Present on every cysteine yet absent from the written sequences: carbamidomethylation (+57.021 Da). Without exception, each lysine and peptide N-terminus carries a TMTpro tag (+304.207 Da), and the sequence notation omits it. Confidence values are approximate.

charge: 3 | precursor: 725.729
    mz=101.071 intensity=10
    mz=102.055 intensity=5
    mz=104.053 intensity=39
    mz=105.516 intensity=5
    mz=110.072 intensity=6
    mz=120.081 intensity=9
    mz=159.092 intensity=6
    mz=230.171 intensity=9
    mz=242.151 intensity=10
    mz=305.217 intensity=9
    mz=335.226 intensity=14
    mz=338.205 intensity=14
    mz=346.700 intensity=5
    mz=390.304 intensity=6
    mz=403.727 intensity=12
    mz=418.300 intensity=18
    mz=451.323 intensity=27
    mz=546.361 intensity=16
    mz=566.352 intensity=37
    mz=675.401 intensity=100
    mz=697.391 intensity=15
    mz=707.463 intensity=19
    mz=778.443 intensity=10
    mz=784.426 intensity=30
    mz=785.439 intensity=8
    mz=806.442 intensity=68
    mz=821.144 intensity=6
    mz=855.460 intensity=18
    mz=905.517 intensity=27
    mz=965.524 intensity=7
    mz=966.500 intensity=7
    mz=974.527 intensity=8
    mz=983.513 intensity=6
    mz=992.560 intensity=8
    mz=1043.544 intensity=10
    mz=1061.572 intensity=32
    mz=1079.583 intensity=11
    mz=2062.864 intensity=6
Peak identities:
- y1 +K, 451.323
- y2 +D, 566.352
- y3 +M, 697.391
- y4 +S, 784.426
- y5 +A, 855.460
- y6 +Q, 983.513
- b1 +L, 418.300
- b2 +Q, 546.361
- b3 +E, 675.401
- b4 +M, 806.442
- b5 +V, 905.517
- b6 +S, 992.560
- b7 +S, 1079.583
- y6-18, 965.524
- y6-17, 966.500
- b6-18, 974.527
- b7-18, 1061.572
- a1, 390.304
- internal IQ, 242.151
- imm(Q), 101.071
- imm(E), 102.055
- imm(M), 104.053
- tag ion, 305.217
Plausible peptides:
* LQEMVSSIQASMDK - 0.99
Mods: only the fixed ones | Calculated monoisotopic mass: 2174.1572 Da | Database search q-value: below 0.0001 | From protein: Deubiquitinating protein VCPIP1 (Vcpip1, Q8CDG3) | Protein's organism: Mus musculus | Measured neutral mass: 2174.165 Da | Order not shown by the fragments: none

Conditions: Sampled organism(s): Mus musculus. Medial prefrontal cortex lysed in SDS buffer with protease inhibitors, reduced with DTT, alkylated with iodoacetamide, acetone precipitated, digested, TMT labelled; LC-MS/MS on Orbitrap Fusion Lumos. The sample was digested using trypsin. Data were collected on Orbitrap Fusion Lumos.